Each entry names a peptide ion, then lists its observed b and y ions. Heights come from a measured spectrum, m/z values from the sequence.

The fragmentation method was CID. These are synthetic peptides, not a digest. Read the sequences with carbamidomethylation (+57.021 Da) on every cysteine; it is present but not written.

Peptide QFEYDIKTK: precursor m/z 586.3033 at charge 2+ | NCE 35
248.160: 200 y2
276.134: 133 b2
376.255: 200 y3
405.177: 133 b3
489.340: 600 y4
522.274: 67 y8++
568.240: 1000 b4
604.366: 200 y5
683.267: 133 b5
767.430: 400 y6
896.472: 533 y7

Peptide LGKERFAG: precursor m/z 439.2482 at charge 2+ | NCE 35
147.076: 20 y2
171.113: 50 b2
292.679: 20 b5++
294.145: 30 y3
299.208: 30 b3
354.195: 520 y6++
366.214: 130 b6++
382.706: 1000 y7++
401.732: 400 b7++
428.250: 270 b4
450.246: 160 y4
579.289: 560 y5
584.352: 80 b5
707.383: 130 y6
731.420: 50 b6
764.405: 190 y7

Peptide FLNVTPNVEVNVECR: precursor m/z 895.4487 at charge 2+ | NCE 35
335.150: 20 y2
375.203: 90 b3
464.192: 60 y3
474.271: 60 b4
559.767: 20 y9++
563.261: 20 y4
575.319: 160 b5
608.293: 20 y10++
658.817: 30 y11++
677.304: 110 y5
765.372: 70 y13++
776.372: 50 y6
786.414: 10 b7
885.483: 50 b8
905.415: 120 y7
1004.483: 20 y8
1014.525: 30 b9
1113.594: 50 b10
1118.526: 20 y9
1215.579: 1000 y10
1227.637: 20 b11
1316.626: 320 y11
1326.705: 50 b12
1415.695: 50 y12
1455.748: 10 b13
1529.738: 30 y13

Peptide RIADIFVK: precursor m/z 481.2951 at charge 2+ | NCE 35
147.113: 120 y1
228.632: 50 b4++
246.181: 200 y2
358.708: 30 b6++
393.250: 80 y3
408.242: 20 b7++
456.257: 1000 b4
506.334: 810 y4
569.341: 310 b5
692.398: 30 y6
716.409: 770 b6
805.482: 40 y7
815.477: 670 b7

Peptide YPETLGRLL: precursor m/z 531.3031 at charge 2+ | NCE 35
245.186: 60 y2
261.123: 160 b2
286.200: 30 y5++
390.166: 140 b3
401.287: 70 y3
409.214: 100 b7++
449.771: 1000 y8++
458.309: 420 y4
465.756: 520 b8++
491.214: 80 b4
571.393: 210 y5
604.298: 80 b5
672.440: 320 y6
801.483: 440 y7
817.420: 70 b7
898.536: 60 y8
930.504: 80 b8

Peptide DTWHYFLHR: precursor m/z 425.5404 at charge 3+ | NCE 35
156.593: 30 y2++
175.119: 70 y1
213.135: 30 y3++
217.082: 110 b2
286.669: 20 y4++
312.178: 190 y2
368.200: 140 y5++
403.161: 90 b3
425.262: 10 y3
436.730: 230 y6++
482.222: 30 b7++
529.770: 1000 y7++
540.220: 20 b4
550.751: 10 b8++
572.330: 90 y4
580.293: 80 y8++
703.283: 20 b5
735.394: 110 y5
850.352: 30 b6

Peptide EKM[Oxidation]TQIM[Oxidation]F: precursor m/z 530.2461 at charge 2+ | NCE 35
166.086: 200 y1
313.122: 850 y2
374.189: 10 b6++
405.180: 30 b3
426.206: 1000 y3
447.707: 430 b7++
465.725: 30 y7++
506.228: 30 b4
554.264: 90 y4
634.286: 360 b5
655.312: 90 y5
747.371: 210 b6
802.347: 170 y6
894.406: 100 b7

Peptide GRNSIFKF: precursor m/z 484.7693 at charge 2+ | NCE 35
166.086: 70 y1
294.181: 130 y2
402.230: 70 b7++
415.205: 20 b4
441.250: 80 y3
528.289: 360 b5
641.366: 10 y5
675.357: 1000 b6
755.409: 10 y6
803.452: 140 b7

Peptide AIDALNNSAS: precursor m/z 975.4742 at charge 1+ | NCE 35
300.155: 10 b3
371.193: 40 b4
484.277: 50 b5
492.205: 70 y5
598.320: 110 b6
605.289: 70 y6
676.326: 60 y7
712.362: 160 b7
791.353: 70 y8
799.394: 330 b8
870.432: 1000 b9

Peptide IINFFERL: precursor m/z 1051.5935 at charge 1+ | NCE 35
341.218: 20 b3
488.287: 30 b4
635.355: 20 b5
711.382: 40 y5
764.398: 20 b6
825.425: 30 y6
920.499: 210 b7
938.509: 1000 y7

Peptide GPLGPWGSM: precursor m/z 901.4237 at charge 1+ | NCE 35
268.166: 12 b3
325.187: 24 b4
422.240: 48 b5
480.191: 60 y4
577.244: 821 y5
608.319: 655 b6
634.265: 1000 y6
665.341: 452 b7
747.349: 119 y7
752.373: 595 b8
844.402: 83 y8

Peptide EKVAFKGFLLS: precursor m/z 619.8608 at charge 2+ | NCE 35
219.134: 117 y2
258.145: 106 b2
288.163: 21 b5++
332.218: 43 y3
357.213: 319 b3
406.239: 32 y7++
428.250: 192 b4
441.758: 21 y8++
454.255: 96 b8++
479.286: 53 y4
491.292: 21 y9++
510.797: 170 b9++
536.308: 96 y5
555.340: 309 y10++
567.340: 1000 b10++
575.319: 532 b5
664.403: 340 y6
703.414: 138 b6
760.435: 21 b7
811.471: 362 y7
882.508: 681 y8
907.504: 74 b8
981.577: 776 y9
1020.588: 223 b9
1109.672: 21 y10
1133.672: 21 b10